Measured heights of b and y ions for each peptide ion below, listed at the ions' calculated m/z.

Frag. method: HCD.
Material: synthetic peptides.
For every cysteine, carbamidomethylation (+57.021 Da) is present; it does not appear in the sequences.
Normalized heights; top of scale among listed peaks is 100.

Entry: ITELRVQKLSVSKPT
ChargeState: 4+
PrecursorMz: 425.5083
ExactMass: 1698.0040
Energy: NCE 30
peakList:
  - [120.07, 2, "y1"]
  - [215.14, 8, "b2"]
  - [217.12, 48, "y2"]
  - [345.21, 5, "y3"]
  - [366.22, 3, "y7(2+)"]
  - [430.27, 3, "y8(2+)"]
  - [432.25, 12, "y4"]
  - [452.62, 9, "y12(3+)"]
  - [484.80, 27, "b8(2+)"]
  - [495.63, 28, "y13(3+)"]
  - [529.31, 100, "y14(3+)"]
  - [531.31, 10, "y5"]
  - [618.35, 35, "y6"]
  - [621.88, 3, "y11(2+)"]
  - [678.42, 10, "y12(2+)"]
  - [731.43, 8, "y7"]
  - [742.94, 6, "y13(2+)"]
  - [859.52, 2, "y8"]

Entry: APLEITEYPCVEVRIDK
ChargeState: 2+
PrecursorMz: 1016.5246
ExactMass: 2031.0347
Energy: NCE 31
peakList:
  - [147.11, 2, "y1"]
  - [169.10, 13, "b2"]
  - [262.14, 1, "y2"]
  - [282.18, 9, "b3"]
  - [411.22, 45, "b4"]
  - [524.31, 20, "b5"]
  - [531.32, 6, "y4"]
  - [558.30, 2, "y9(2+)"]
  - [625.36, 7, "b6"]
  - [630.39, 11, "y5"]
  - [754.40, 12, "b7"]
  - [754.87, 5, "y12(2+)"]
  - [759.44, 10, "y6"]
  - [811.42, 4, "y13(2+)"]
  - [858.50, 2, "y7"]
  - [875.94, 6, "y14(2+)"]
  - [917.46, 14, "b8"]
  - [932.48, 4, "y15(2+)"]
  - [981.01, 7, "y16(2+)"]
  - [1018.53, 2, "y8"]
  - [1115.59, 100, "y9"]
  - [1278.65, 37, "y10"]
  - [1407.69, 20, "y11"]
  - [1508.74, 35, "y12"]
  - [1621.83, 8, "y13"]
  - [1750.87, 2, "y14"]

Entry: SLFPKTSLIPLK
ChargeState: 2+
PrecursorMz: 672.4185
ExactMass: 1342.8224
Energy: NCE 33
peakList:
  - [147.11, 37, "y1"]
  - [201.12, 46, "b2"]
  - [260.20, 12, "y2"]
  - [348.19, 9, "b3"]
  - [357.25, 100, "y3"]
  - [445.24, 1, "b4"]
  - [450.30, 8, "y8(2+)"]
  - [470.33, 8, "y4"]
  - [494.30, 1, "b9(2+)"]
  - [498.83, 50, "y9(2+)"]
  - [542.82, 1, "b10(2+)"]
  - [572.36, 36, "y10(2+)"]
  - [583.42, 1, "y5"]
  - [628.90, 1, "y11(2+)"]
  - [670.45, 6, "y6"]
  - [674.39, 7, "b6"]
  - [761.42, 3, "b7"]
  - [771.50, 22, "y7"]
  - [874.50, 15, "b8"]
  - [899.59, 11, "y8"]
  - [987.59, 26, "b9"]
  - [996.65, 64, "y9"]
  - [1143.71, 9, "y10"]
  - [1197.72, 3, "b11"]

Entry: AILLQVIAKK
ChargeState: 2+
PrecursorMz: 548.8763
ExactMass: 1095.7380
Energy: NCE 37
peakList:
  - [147.11, 15, "y1"]
  - [185.13, 100, "b2"]
  - [275.21, 22, "y2"]
  - [298.21, 43, "b3"]
  - [343.73, 2, "y6(2+)"]
  - [346.24, 34, "y3"]
  - [400.27, 9, "y7(2+)"]
  - [411.30, 5, "b4"]
  - [456.82, 12, "y8(2+)"]
  - [459.33, 30, "y4"]
  - [513.36, 2, "y9(2+)"]
  - [539.36, 3, "b5"]
  - [558.40, 29, "y5"]
  - [638.42, 8, "b6"]
  - [686.46, 42, "y6"]
  - [751.51, 1, "b7"]
  - [799.54, 51, "y7"]
  - [912.62, 45, "y8"]
  - [1025.71, 1, "y9"]

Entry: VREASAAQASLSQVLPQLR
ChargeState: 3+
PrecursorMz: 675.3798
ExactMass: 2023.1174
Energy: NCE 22
peakList:
  - [175.12, 5, "y1"]
  - [257.16, 5, "y4(2+)"]
  - [288.20, 1, "y2"]
  - [313.70, 2, "y5(2+)"]
  - [343.19, 2, "b7(2+)"]
  - [407.21, 10, "b8(2+)"]
  - [416.26, 1, "y3"]
  - [427.27, 3, "y7(2+)"]
  - [442.73, 11, "b9(2+)"]
  - [456.26, 1, "b4"]
  - [470.78, 6, "y8(2+)"]
  - [486.25, 15, "b10(2+)"]
  - [513.31, 100, "y4"]
  - [527.32, 3, "y9(2+)"]
  - [542.79, 5, "b11(2+)"]
  - [543.29, 4, "b5"]
  - [570.84, 1, "y10(2+)"]
  - [586.31, 12, "b12(2+)"]
  - [614.33, 7, "b6"]
  - [626.40, 54, "y5"]
  - [650.34, 26, "b13(2+)"]
  - [685.36, 6, "b7"]
  - [699.87, 51, "b14(2+)"]
  - [725.47, 31, "y6"]
  - [756.41, 25, "b15(2+)"]
  - [813.42, 7, "b8"]
  - [853.53, 16, "y7"]
  - [884.46, 6, "b9"]
  - [925.51, 2, "b18(2+)"]
  - [940.56, 26, "y8"]
  - [971.49, 7, "b10"]
  - [1053.64, 4, "y9"]
  - [1084.57, 6, "b11"]
  - [1140.67, 4, "y10"]
  - [1171.61, 2, "b12"]
  - [1299.67, 2, "b13"]
  - [1511.82, 1, "b15"]

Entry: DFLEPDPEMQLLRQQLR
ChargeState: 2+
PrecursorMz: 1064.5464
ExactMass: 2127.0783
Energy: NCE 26
peakList:
  - [175.12, 3, "y1"]
  - [263.10, 1, "b2"]
  - [376.19, 1, "b3"]
  - [416.26, 1, "y3"]
  - [505.23, 1, "b4"]
  - [544.32, 1, "y4"]
  - [593.35, 3, "y9(2+)"]
  - [706.40, 100, "y11(2+)"]
  - [812.44, 11, "y13(2+)"]
  - [876.96, 1, "y14(2+)"]
  - [933.50, 1, "y15(2+)"]
  - [943.40, 1, "b8"]
  - [1007.03, 20, "y16(2+)"]

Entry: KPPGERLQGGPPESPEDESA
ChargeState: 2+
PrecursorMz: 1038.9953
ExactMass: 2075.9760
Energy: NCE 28
peakList:
  - [226.15, 11, "b2"]
  - [647.25, 17, "y6"]
  - [715.87, 3, "b14(2+)"]
  - [734.28, 13, "y7"]
  - [778.46, 3, "b7"]
  - [828.92, 13, "b16(2+)"]
  - [877.90, 4, "y17(2+)"]
  - [886.43, 45, "b17(2+)"]
  - [906.52, 8, "b8"]
  - [926.42, 36, "y18(2+)"]
  - [950.96, 22, "b18(2+)"]
  - [960.38, 4, "y9"]
  - [963.54, 3, "b9"]
  - [974.95, 100, "y19(2+)"]
  - [994.47, 16, "b19(2+)"]
  - [1020.56, 9, "b10"]
  - [1057.43, 11, "y10"]
  - [1114.45, 3, "y11"]
  - [1117.61, 3, "b11"]
  - [1171.47, 4, "y12"]
  - [1343.71, 6, "b13"]

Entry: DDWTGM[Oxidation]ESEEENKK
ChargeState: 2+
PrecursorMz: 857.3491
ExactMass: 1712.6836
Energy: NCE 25
peakList:
  - [147.11, 10, "y1"]
  - [231.06, 3, "b2"]
  - [275.21, 5, "y2"]
  - [389.25, 13, "y3"]
  - [417.14, 23, "b3"]
  - [518.19, 22, "b4"]
  - [518.29, 11, "y4"]
  - [570.25, 3, "y9(2+)"]
  - [575.21, 3, "b5"]
  - [598.76, 17, "y10(2+)"]
  - [647.34, 12, "y5"]
  - [649.28, 38, "y11(2+)"]
  - [722.24, 8, "b6"]
  - [742.32, 100, "y12(2+)"]
  - [776.38, 7, "y6"]
  - [799.84, 37, "y13(2+)"]
  - [851.29, 7, "b7"]
  - [863.41, 22, "y7"]
  - [992.45, 16, "y8"]
  - [1067.36, 2, "b9"]
  - [1139.49, 7, "y9"]
  - [1196.51, 39, "y10"]
  - [1297.56, 14, "y11"]
  - [1325.45, 2, "b11"]

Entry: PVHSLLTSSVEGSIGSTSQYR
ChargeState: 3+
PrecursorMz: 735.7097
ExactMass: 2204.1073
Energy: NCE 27
peakList:
  - [175.12, 4, "y1"]
  - [197.13, 2, "b2"]
  - [338.18, 4, "y2"]
  - [456.23, 4, "y8(2+)"]
  - [461.75, 7, "b9(2+)"]
  - [466.24, 2, "y3"]
  - [534.30, 4, "b5"]
  - [553.27, 10, "y4"]
  - [575.81, 12, "b11(2+)"]
  - [604.32, 11, "b12(2+)"]
  - [647.39, 7, "b6"]
  - [647.84, 7, "b13(2+)"]
  - [654.32, 10, "y5"]
  - [704.38, 3, "b14(2+)"]
  - [741.35, 18, "y6"]
  - [748.44, 5, "b7"]
  - [798.37, 100, "y7"]
  - [835.47, 5, "b8"]
  - [911.46, 11, "y8"]
  - [922.50, 9, "b9"]
  - [998.49, 5, "y9"]
  - [1021.57, 5, "b10"]
  - [1055.51, 17, "y10"]
  - [1150.61, 5, "b11"]
  - [1184.55, 11, "y11"]
  - [1207.63, 3, "b12"]
  - [1294.66, 4, "b13"]

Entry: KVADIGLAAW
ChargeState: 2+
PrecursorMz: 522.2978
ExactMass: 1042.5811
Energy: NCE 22
peakList:
  - [205.10, 73, "y1"]
  - [228.17, 1, "b2"]
  - [276.13, 30, "y2"]
  - [299.21, 2, "b3"]
  - [347.17, 8, "y3"]
  - [349.22, 2, "b7(2+)"]
  - [384.73, 11, "b8(2+)"]
  - [414.23, 3, "b4"]
  - [420.25, 7, "b9(2+)"]
  - [517.28, 5, "y5"]
  - [527.32, 10, "b5"]
  - [584.34, 2, "b6"]
  - [630.36, 2, "y6"]
  - [697.42, 19, "b7"]
  - [745.39, 1, "y7"]
  - [768.46, 43, "b8"]
  - [816.43, 1, "y8"]
  - [839.50, 100, "b9"]

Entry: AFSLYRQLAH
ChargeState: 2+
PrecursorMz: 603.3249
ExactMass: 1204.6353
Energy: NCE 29
peakList:
  - [156.08, 100, "y1"]
  - [219.11, 7, "b2"]
  - [227.11, 19, "y2"]
  - [306.14, 7, "b3"]
  - [494.27, 11, "y8(2+)"]
  - [567.81, 6, "y9(2+)"]
  - [582.29, 5, "b5"]
  - [787.42, 8, "y6"]
  - [900.51, 4, "y7"]
  - [979.54, 10, "b8"]
  - [987.54, 13, "y8"]
  - [1050.57, 38, "b9"]

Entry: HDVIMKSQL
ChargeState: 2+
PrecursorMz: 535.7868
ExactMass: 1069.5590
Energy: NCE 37
peakList:
  - [132.10, 15, "y1"]
  - [253.09, 100, "b2"]
  - [347.19, 6, "y3"]
  - [352.16, 58, "b3"]
  - [406.21, 6, "b7(2+)"]
  - [465.25, 49, "b4"]
  - [475.29, 15, "y4"]
  - [596.29, 39, "b5"]
  - [606.33, 12, "y5"]
  - [719.41, 5, "y6"]
  - [724.38, 6, "b6"]

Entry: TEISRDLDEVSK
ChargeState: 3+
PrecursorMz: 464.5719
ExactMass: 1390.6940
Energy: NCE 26
peakList:
  - [147.11, 2, "y1"]
  - [231.10, 19, "b2"]
  - [234.14, 5, "y2"]
  - [289.15, 1, "y5(2+)"]
  - [294.16, 1, "b5(2+)"]
  - [333.21, 2, "y3"]
  - [344.18, 1, "b3"]
  - [345.69, 1, "y6(2+)"]
  - [351.67, 1, "b6(2+)"]
  - [408.22, 1, "b7(2+)"]
  - [431.21, 1, "b4"]
  - [462.26, 3, "y4"]
  - [465.73, 1, "b8(2+)"]
  - [481.25, 1, "y8(2+)"]
  - [524.77, 19, "y9(2+)"]
  - [530.25, 1, "b9(2+)"]
  - [577.28, 3, "y5"]
  - [581.31, 100, "y10(2+)"]
  - [623.30, 1, "b11(2+)"]
  - [645.83, 22, "y11(2+)"]
  - [690.37, 1, "y6"]
  - [702.34, 1, "b6"]
  - [805.39, 1, "y7"]
  - [930.45, 1, "b8"]
  - [1059.50, 1, "b9"]

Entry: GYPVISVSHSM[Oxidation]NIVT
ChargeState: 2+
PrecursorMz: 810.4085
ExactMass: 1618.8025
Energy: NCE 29
peakList:
  - [110.07, 2, "imm(H)"]
  - [120.07, 16, "y1"]
  - [219.13, 76, "y2"]
  - [221.09, 35, "b2"]
  - [318.14, 100, "b3"]
  - [332.22, 2, "y3"]
  - [417.21, 73, "b4"]
  - [530.30, 48, "b5"]
  - [587.78, 10, "b11(2+)"]
  - [593.30, 3, "y5"]
  - [617.33, 15, "b6"]
  - [644.80, 59, "b12(2+)"]
  - [700.37, 7, "y13(2+)"]
  - [701.35, 38, "b13(2+)"]
  - [716.40, 4, "b7"]
  - [750.88, 3, "b14(2+)"]
  - [817.39, 10, "y7"]
  - [904.42, 20, "y8"]
  - [940.49, 12, "b9"]
  - [1003.49, 12, "y9"]
  - [1027.52, 9, "b10"]
  - [1090.52, 46, "y10"]
  - [1174.56, 18, "b11"]
  - [1203.60, 32, "y11"]
  - [1288.60, 62, "b12"]
  - [1302.67, 8, "y12"]
  - [1399.72, 10, "y13"]
  - [1401.68, 48, "b13"]